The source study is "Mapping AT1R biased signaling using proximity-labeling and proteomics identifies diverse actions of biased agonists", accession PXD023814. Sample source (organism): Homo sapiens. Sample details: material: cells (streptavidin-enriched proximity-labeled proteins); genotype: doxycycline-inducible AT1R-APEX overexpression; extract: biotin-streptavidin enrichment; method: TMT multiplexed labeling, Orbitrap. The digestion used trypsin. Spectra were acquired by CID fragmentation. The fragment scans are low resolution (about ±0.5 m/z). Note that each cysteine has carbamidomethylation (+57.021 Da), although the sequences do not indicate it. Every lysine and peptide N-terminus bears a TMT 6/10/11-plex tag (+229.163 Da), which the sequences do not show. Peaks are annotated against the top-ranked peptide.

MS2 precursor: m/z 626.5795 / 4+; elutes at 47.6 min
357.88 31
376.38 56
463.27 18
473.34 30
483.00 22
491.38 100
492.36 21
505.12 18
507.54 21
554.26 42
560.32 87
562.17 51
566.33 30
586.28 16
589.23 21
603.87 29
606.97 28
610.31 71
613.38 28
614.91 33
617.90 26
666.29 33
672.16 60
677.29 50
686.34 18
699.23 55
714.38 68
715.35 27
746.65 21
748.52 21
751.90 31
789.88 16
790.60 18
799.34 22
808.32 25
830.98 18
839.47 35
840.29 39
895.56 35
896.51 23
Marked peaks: 376.38 = y1+, 491.38 = y2+, 562.17 = y3+, 677.29 = y4+, 808.32 = y5+, 746.65 = y12++, 895.56 = y15++, 586.28 = b3+, 714.38 = b4+, 699.23 = b11++, 748.52 = b12++, 799.34 = b13++, 839.47 = b14-H2O++, 686.34 = a4+, 473.34 = b2+ or y2-H2O+, 789.88 = y13++ or b13-H2O++, 492.36 = y2+ M+1, 715.35 = b4+ M+1
Interpretation: ENLQPNSPVGMVTVMDADK, 99%
Mods: only the fixed ones
Error: +1.0 ppm
Matched intensity: 48%
Cleavages seen: 11 of 18
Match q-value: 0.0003
Species: Homo sapiens
Order not fixed by the main ion series: E1-L3, P5-S7, P8-M11